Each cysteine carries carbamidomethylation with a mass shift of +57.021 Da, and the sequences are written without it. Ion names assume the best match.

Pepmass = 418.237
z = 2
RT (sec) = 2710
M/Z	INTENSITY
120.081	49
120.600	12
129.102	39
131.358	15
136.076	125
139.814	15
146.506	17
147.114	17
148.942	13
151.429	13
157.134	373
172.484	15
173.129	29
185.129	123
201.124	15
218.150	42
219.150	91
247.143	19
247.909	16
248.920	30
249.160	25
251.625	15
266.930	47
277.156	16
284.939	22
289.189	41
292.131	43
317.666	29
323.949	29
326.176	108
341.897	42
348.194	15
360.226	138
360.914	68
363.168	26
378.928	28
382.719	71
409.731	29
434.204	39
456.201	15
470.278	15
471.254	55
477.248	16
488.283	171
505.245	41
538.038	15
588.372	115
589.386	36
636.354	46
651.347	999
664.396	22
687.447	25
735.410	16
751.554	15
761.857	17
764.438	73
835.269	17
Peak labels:
  147.114 y1
  218.150 y2
  289.189 y3
  360.226 y4
  488.283 y5
  651.347 y6
  326.176 y6++
  764.438 y7
  382.719 y7++
  185.129 b2
  348.194 b3
  129.102 y1-H2O
  201.124 y2-NH3
  471.254 y5-NH3
  317.666 y6-NH3++
  157.134 a2
  409.731 parent-NH3++
  249.160 int(LY-CO)
  277.156 int(LY)
  292.131 int(YQ)
  363.168 int(YQA)
  434.204 int(YQAA)
  136.076 immonium Y
Candidate sequences:
* ALYQAAAK: 0.99
Chemical formula: C38H62N10O11
Monoisotopic mass: 834.4600 Da
Matched intensity: 72%
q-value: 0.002
Protein's organism: Saccharomyces cerevisiae
Stretches of unproven order: none

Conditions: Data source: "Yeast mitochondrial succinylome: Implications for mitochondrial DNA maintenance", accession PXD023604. Biological source: Saccharomyces cerevisiae. Mitoplast proteins acetone-precipitated, reduced, alkylated, trypsin-digested, oxidised with H2O2, C18 SPE; 5% kept for protein background, 95% enriched with anti-succinyllysine antibody resin; LC-MS/MS on LTQ Orbitrap Elite. Recorded for this sample: material: mitochondria (mitoplasts); genotype: wild type; extract: anti-succinyllysine enrichment. Proteins were cut into peptides with trypsin. Note that the data were acquired on LTQ Orbitrap Elite with HCD fragmentation.